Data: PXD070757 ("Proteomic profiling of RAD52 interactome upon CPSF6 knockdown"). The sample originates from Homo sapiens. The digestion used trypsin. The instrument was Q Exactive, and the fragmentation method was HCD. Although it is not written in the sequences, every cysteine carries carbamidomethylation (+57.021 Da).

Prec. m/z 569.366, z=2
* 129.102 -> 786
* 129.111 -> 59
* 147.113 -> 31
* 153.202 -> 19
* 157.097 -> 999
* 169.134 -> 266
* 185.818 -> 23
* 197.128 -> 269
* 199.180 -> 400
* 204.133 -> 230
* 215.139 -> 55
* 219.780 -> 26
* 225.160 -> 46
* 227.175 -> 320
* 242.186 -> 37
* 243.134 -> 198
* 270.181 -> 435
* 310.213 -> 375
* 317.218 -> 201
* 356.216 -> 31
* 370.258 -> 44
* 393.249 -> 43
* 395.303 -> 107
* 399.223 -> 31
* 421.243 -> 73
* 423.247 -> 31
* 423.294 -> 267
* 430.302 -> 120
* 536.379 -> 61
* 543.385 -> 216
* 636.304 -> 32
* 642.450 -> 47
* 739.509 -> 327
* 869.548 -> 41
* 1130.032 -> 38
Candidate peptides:
#1 (+43.01)-LLEPVLLLGK (highly likely)
Theoretical neutral mass: 1136.7169 Da; Explained intensity: 91%; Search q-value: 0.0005; From protein: Small ribosomal subunit protein uS9 (RPS16, P62249); Observed mass: 1136.717 Da; Residues whose order the peaks leave open: none
Labelled peaks:
* 129.102 -> 786 a1
* 129.111 -> 59 n/a
* 147.113 -> 31 y1
* 153.202 -> 19 n/a
* 157.097 -> 999 b1
* 169.134 -> 266 int. PV-CO
* 185.818 -> 23 n/a
* 197.128 -> 269 int. PV
* 199.180 -> 400 int. LL-CO
* 204.133 -> 230 y2
* 215.139 -> 55 int. LE-CO
* 219.780 -> 26 n/a
* 225.160 -> 46 n/a
* 227.175 -> 320 int. LL
* 242.186 -> 37 a2
* 243.134 -> 198 int. LE
* 270.181 -> 435 b2
* 310.213 -> 375 int. PVL
* 317.218 -> 201 y3
* 356.216 -> 31 n/a
* 370.258 -> 44 y7²⁺
* 393.249 -> 43 n/a
* 395.303 -> 107 n/a
* 399.223 -> 31 b3
* 421.243 -> 73 n/a
* 423.247 -> 31 n/a
* 423.294 -> 267 int. PVLL
* 430.302 -> 120 y4
* 536.379 -> 61 int. PVLLL
* 543.385 -> 216 y5
* 636.304 -> 32 n/a
* 642.450 -> 47 y6
* 739.509 -> 327 y7
* 869.548 -> 41 n/a
* 1130.032 -> 38 n/a